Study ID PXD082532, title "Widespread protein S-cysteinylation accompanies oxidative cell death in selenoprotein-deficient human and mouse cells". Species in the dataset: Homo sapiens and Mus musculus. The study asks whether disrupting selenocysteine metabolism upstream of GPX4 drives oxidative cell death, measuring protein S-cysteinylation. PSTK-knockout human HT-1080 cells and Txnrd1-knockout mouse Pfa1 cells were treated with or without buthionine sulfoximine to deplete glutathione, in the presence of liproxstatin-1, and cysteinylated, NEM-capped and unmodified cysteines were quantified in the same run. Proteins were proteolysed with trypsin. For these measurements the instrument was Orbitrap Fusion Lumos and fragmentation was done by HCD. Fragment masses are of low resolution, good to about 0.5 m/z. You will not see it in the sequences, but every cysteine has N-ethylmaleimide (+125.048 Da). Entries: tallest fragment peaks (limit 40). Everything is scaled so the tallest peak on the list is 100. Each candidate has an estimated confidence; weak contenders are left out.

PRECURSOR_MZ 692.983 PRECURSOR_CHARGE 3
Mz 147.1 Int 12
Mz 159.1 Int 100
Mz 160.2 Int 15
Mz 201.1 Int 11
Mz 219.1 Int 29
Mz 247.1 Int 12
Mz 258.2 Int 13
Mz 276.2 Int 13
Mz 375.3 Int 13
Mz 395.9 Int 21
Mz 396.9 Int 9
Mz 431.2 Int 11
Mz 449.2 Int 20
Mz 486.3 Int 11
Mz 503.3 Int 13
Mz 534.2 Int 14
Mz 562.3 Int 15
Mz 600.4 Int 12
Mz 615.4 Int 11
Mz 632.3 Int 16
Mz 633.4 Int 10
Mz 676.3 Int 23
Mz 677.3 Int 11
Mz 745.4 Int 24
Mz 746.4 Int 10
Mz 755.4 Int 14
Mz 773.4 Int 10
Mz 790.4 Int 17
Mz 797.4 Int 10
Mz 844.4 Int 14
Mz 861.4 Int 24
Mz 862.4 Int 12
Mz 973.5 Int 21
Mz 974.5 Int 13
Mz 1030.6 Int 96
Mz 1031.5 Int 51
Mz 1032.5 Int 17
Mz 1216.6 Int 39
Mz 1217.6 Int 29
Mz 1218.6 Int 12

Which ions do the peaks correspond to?
* 147.1 = y1
* 276.2 = y2
* 375.3 = y3
* 503.3 = y4
* 632.3 = y5
* 745.4 = y6
* 973.5 = y7
* 1030.6 = y8
* 1216.6 = y9
* 247.1 = b2
* 449.2 = b4
* 562.3 = b5
* 676.3 = b6
* 790.4 = b7
* 395.9 = b7^2
* 861.4 = b8
* 258.2 = y2-H2O
* 486.3 = y4-NH3
* 615.4 = y5-NH3
* 773.4 = b7-NH3
* 844.4 = b8-NH3
* 219.1 = a2
* 534.2 = a5
* 431.2 = b8^2 or b4-H2O
* 159.1 = immonium W
* 677.3 = b6 isotope
* 746.4 = y6 isotope
* 862.4 = b8 isotope
* 974.5 = y7 isotope
* 1031.5 = y8 isotope
* 1217.6 = y9 isotope

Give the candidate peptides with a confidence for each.
M(ox)VSDINNAWGCLEQVEK
ID confidence: confident

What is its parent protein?
Alpha-actinin-1 (ACTN1, P12814, Homo sapiens), residues 360 to 376.

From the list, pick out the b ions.
b2, b4, b5, b6, b7 and b8.

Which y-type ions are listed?
y1, y2, y3, y4, y5, y6, y7, y8 and y9.

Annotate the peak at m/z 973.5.
m/z 973.5 = y7; the last 7 residues (CLEQVEK), charge 1+.